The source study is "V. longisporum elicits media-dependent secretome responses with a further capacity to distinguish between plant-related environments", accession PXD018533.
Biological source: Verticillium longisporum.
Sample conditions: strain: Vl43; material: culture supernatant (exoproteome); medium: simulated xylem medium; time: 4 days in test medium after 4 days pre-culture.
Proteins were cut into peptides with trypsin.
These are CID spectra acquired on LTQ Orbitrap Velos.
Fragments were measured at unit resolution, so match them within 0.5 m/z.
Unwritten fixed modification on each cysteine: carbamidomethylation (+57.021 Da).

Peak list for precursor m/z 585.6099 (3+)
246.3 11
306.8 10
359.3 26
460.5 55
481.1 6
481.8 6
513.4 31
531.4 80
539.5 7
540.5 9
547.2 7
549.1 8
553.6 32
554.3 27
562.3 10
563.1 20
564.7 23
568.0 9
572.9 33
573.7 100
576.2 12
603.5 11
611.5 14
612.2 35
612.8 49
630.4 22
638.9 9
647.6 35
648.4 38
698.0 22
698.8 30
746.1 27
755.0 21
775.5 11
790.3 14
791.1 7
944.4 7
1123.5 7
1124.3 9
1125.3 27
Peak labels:
246.3  y2+ +AR
359.3  y3+ +I
460.5  y4+ +T
531.4  y5+ +A
630.4  y6+ +V
481.8  b9++
1125.3  b10+ +Y
563.1  b10++
612.8  b11++ +V
648.4  b12++ +A
698.8  b13++ +T
775.5  y7-H2O+
547.2  y10-H2O++
698.0  y12-H2O++
944.4  b9-H2O+
554.3  b10-H2O++
Call: LN(deam)GGDWCGTYVATIAR
Confidence in the match: 80%